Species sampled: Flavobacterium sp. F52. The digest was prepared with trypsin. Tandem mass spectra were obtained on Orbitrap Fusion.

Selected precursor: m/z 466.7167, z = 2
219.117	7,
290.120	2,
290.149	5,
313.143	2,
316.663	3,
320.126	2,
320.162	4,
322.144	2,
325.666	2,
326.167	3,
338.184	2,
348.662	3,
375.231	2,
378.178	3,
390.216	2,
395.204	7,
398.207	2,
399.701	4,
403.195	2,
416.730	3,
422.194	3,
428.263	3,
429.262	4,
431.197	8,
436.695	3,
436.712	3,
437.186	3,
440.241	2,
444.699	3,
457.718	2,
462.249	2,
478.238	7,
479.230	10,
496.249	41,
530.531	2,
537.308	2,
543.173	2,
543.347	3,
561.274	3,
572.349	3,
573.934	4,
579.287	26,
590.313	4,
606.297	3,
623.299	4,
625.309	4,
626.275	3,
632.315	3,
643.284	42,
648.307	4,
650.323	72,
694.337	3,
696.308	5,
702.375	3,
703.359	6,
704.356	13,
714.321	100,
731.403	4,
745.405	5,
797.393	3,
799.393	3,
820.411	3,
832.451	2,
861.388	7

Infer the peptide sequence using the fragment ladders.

The uncharged mass of the precursor at m/z 466.7167 (2+) is 931.419 Da.

With water plus a proton (19.018) as the starting point, the y ladder from the C-terminus reads:
y2 338.184: +319.166 = perhaps R + Y (order unknown)
y3 395.204: +57.020 = G
y4 496.249: +101.045 = T
y5 643.284: +147.035 = M(+15.99)
y6 714.321: +71.037 = A
y7 861.388: +147.067 = F
Going from the last y ion to the whole peptide (MH+): 71.04 = A

b ions read from the N-terminal end; the starting point is a proton (1.007):
b 290.149: +289.142 = a gap, not read here
b 437.186: +147.037 = M(+15.99)

Combined: AFAM(ox)TG[gap 319.166]. These steps give only the mass of each gap.

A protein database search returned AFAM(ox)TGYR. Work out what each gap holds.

- YR: calculated 319.164, observed 319.166
Peptide mass: 931.422 Da (calculated).

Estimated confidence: 99%
Ion assignments:
  714.321 y6
  650.323 y6-CH4SO
  643.284 y5
  496.249 y4
  579.287 y5-CH4SO
  479.230 y4-NH3
  431.197 y7++
  395.204 y3
  478.238 y4-H2O
  861.388 y7
  696.308 y6-H2O
  290.149 b3
  422.194 y7-H2O++
  378.178 y3-NH3
  797.393 y7-CH4SO
  437.186 b4
  348.662 y6-H2O++
  313.143 y5-H2O++
  320.126 int. AM(ox)T
  322.144 y5++
  338.184 y2